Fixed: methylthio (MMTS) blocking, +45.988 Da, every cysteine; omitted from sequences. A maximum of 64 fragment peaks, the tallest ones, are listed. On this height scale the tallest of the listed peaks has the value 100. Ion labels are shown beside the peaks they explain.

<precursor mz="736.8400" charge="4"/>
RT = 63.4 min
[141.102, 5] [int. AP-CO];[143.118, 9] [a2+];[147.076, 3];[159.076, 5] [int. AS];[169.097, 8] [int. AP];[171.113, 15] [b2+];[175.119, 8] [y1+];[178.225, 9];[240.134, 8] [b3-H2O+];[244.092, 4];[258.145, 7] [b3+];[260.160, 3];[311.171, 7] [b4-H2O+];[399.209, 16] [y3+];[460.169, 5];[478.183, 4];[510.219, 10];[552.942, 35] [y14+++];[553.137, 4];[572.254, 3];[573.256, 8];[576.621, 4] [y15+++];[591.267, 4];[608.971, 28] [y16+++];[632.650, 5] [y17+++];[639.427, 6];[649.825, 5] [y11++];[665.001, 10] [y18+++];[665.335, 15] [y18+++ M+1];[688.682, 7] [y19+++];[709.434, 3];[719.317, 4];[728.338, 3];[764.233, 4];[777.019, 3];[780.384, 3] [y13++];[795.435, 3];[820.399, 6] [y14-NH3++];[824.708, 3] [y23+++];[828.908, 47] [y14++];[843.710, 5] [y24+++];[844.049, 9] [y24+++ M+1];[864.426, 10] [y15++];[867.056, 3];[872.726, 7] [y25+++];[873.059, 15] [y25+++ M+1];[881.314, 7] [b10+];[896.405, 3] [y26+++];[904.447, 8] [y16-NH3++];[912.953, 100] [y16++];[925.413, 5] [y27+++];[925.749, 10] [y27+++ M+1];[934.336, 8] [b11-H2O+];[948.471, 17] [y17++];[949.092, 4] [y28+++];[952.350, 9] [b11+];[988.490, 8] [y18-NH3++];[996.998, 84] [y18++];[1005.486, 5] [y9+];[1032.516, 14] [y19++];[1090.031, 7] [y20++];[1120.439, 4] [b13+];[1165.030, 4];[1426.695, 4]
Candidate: VASASGGSCDAPAPAPFNHRPGSHLDSHR
Confidence: 99%
Alternatives: none
Modifications: only the fixed ones; Monoisotopic mass: 2943.3253 Da; Mass error: +1.9 ppm; Share of listed intensity explained: 86%; Bond coverage: 18 of 28; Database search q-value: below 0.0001; Observed mass: 2943.331 Da; Stretches of unproven order: G7-C9, F17-N18, H19-R20, P21-D26, S27-H28

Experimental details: Sample origin: Mus musculus. Sample details: strain: TSGFP trophoblast stem cell line; material: trophoblast stem cells; genotype: Tbl1x-3xFlag overexpression; treatment: PD0325901; dose: 3 µM; extract: anti-FLAG co-immunoprecipitation of nuclear extract, on-bead digest; method: Orbitrap Fusion Lumos. The peptides result from digestion with trypsin. Fragmentation technique: HCD.